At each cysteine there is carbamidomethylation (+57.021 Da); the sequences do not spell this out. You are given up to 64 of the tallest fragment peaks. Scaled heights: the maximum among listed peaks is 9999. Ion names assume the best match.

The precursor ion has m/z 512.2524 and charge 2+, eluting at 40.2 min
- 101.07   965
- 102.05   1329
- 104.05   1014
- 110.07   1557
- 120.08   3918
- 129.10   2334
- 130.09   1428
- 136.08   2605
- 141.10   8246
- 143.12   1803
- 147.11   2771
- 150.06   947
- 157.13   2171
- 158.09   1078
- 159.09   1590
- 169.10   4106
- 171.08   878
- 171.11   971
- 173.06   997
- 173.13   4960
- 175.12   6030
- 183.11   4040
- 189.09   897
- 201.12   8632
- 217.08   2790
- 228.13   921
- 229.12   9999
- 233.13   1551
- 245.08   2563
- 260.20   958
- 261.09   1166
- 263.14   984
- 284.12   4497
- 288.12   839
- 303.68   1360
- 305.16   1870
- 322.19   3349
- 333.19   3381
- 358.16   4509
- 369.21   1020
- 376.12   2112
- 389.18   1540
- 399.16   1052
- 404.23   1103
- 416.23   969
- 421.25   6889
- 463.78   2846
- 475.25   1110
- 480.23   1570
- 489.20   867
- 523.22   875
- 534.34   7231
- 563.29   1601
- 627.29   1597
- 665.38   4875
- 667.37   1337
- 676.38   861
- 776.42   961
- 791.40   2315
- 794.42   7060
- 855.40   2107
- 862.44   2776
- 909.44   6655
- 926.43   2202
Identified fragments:
y(1) +K 147.11
y(2) +W 333.19
y(4) +FM[+15.9949] 627.29
y(6) +DI 855.40
b(2) +PA 169.10
b(3) +D 284.12
y(1)-H2O 129.10
y(1)-NH3 130.09
y(3)-CH4SO 416.23
y(4)-CH4SO 563.29
y(5)-CH4SO 676.38
y(6)-CH4SO 791.40
y(7)-CH4SO 862.44
a(2) 141.10
DIFM[+15.9949] internal 523.22
immonium M 104.05
immonium F 120.08
immonium W 159.09
Peptide call: PADIFM[+15.9949]WK
Match probability: 0.95
Calculated mass: 1022.4895 Da | Precursor mass error: +0.7 ppm | Cleavages seen: 5 of 7 | Residues whose order the peaks leave open: P1-A2, F5-M6

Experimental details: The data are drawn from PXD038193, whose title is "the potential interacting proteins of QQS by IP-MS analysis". The analysed material came from Arabidopsis thaliana. Sample details: material: anthers; time: flower stage 12-15; genotype: QQS overexpression (35S:QQS-Flag); extract: anti-FLAG immunoprecipitation. Digestion was done with trypsin. The fragmentation method was HCD, and the measurements were made on LTQ.